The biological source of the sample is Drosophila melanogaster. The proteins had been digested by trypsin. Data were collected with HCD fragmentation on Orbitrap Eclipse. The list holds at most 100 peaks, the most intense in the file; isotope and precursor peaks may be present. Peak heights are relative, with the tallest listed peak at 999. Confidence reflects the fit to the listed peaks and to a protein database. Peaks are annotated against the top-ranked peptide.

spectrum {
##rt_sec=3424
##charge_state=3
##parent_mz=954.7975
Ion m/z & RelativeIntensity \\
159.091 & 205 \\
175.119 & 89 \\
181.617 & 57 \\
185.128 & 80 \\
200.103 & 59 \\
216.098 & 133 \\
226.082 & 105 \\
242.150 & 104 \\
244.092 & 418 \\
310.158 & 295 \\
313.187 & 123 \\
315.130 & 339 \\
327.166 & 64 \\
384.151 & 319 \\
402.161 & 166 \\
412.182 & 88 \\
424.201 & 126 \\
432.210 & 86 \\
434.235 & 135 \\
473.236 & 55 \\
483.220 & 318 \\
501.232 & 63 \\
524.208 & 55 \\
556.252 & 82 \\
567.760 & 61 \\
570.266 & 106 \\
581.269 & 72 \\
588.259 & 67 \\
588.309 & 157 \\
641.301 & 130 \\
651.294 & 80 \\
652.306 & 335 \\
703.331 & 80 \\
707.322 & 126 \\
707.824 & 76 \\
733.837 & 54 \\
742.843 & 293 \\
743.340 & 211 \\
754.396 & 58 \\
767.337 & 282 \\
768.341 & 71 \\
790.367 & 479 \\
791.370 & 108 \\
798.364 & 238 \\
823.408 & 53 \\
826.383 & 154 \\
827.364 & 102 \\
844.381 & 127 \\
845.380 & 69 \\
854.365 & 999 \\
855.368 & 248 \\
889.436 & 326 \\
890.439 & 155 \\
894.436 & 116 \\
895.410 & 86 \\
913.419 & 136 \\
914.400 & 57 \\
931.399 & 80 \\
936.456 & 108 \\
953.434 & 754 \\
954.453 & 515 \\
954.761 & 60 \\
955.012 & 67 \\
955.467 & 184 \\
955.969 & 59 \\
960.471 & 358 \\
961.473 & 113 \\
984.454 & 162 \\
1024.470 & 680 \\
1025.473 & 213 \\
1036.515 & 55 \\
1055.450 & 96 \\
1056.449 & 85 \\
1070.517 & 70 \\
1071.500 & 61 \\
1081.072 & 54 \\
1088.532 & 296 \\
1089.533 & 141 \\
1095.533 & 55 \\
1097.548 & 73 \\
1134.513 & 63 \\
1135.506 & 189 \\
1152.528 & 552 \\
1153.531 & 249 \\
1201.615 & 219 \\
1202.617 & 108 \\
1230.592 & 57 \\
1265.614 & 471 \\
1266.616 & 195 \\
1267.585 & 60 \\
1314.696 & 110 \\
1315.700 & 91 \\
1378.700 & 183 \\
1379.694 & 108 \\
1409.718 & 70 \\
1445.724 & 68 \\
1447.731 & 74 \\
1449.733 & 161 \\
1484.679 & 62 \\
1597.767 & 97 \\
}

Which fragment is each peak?
175.119 = y(1) | 434.235 = y(4) | 581.269 = y(5) | 652.306 = y(6) | 767.337 = y(7) | 854.365 = y(8) | 1024.470 = y(10) | 1152.528 = y(11) | 1265.614 = y(12) | 1378.700 = y(13) | 1449.733 = y(14) | 244.092 = b(2) | 315.130 = b(3) | 402.161 = b(4) | 501.232 = b(5) | 588.259 = b(6) | 844.381 = b(9) | 931.399 = b(10) | 707.322 = b(12)²⁺ | 1484.679 = b(13) | 742.843 = b(13)²⁺ | 1597.767 = b(14) | 588.309 = y(6)-CH4SO | 703.331 = y(7)-CH4SO | 790.367 = y(8)-CH4SO | 889.436 = y(9)-CH4SO | 960.471 = y(10)-CH4SO | 1088.532 = y(11)-CH4SO | 1134.513 = y(11)-H2O | 1135.506 = y(11)-NH3 | 567.760 = y(11)-H2O²⁺ | 1201.615 = y(12)-CH4SO | 1314.696 = y(13)-CH4SO | 1036.515 = y(18)-H2O²⁺ | 226.082 = b(2)-H2O | 384.151 = b(4)-H2O | 483.220 = b(5)-H2O | 1267.585 = b(11)-H2O | 733.837 = b(13)-H2O²⁺ | 216.098 = a(2) | 473.236 = a(5) | 185.128 = internal-AL | 200.103 = internal-QA | 242.150 = internal-LQ | 313.187 = internal-QAL | 570.266 = internal-SK(bio)Q | 707.824 = b(12)²⁺+i | 743.340 = b(13)²⁺+i | 768.341 = y(7)+i | 791.370 = y(8)-CH4SO+i | 845.380 = b(9)+i | 855.368 = y(8)+i | 890.439 = y(9)-CH4SO+i | 961.473 = y(10)-CH4SO+i | 1025.473 = y(10)+i | 1089.533 = y(11)-CH4SO+i | 1153.531 = y(11)+i | 1202.617 = y(12)-CH4SO+i | 1266.616 = y(12)+i | 1315.700 = y(13)-CH4SO+i | 1379.694 = y(13)+i

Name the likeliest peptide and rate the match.
NEASVSANASK(bio)QALLQAVSDAM(ox)ASTR (0.90)